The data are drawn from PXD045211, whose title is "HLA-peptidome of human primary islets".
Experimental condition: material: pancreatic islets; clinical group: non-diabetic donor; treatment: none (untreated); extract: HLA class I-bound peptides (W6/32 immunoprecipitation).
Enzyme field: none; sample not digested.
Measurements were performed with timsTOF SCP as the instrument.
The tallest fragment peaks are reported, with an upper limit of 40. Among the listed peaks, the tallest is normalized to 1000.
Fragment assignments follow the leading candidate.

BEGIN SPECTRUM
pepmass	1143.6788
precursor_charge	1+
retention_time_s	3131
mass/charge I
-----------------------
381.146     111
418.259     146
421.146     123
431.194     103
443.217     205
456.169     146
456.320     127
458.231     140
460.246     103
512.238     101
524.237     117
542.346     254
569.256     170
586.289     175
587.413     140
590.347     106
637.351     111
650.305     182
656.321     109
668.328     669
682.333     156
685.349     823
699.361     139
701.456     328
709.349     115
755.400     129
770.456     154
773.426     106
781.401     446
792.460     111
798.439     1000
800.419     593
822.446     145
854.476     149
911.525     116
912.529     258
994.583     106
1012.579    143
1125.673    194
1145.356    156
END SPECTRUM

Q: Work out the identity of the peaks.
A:
y5: 587.413
y6 +N: 701.456
b4: 443.217
b6 +NK: 685.349
b7 +L: 798.439
b8 +L: 911.525
b9 +T: 1012.579
b6-NH3: 668.328
b7-NH3: 781.401
b9-H2O: 994.583
precursor-H2O: 1125.673
internal KLLT: 456.320

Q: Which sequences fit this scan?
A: VLDDNKLLTL 0.99

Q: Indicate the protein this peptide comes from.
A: Cytoplasmic dynein 1 heavy chain 1 (DYNC1H1, Q14204), residues 2318 to 2327.

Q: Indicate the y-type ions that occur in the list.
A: y5 and y6.